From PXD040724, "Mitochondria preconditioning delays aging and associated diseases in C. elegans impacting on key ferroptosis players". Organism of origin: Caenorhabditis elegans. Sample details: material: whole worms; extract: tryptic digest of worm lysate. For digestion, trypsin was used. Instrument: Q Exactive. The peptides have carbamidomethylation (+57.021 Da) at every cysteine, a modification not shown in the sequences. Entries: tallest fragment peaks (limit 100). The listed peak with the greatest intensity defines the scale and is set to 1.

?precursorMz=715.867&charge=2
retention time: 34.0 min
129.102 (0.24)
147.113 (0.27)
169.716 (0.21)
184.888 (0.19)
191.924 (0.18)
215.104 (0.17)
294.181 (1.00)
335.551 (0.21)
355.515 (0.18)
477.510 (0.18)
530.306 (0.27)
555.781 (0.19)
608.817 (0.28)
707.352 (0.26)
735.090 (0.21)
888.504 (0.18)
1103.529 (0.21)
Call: VDIENKSDHVFK
Certainty: 90%
Close rivals: none close
Modifications: none; Calculated monoisotopic mass: 1429.7201 Da; Matched intensity: 61%
Annotated peaks: 147.113 -> y1; 294.181 -> y2; 530.306 -> y4; 1103.529 -> y9; 608.817 -> y10++; 215.104 -> b2; 129.102 -> y1-H2O; 707.352 -> precursor-NH3++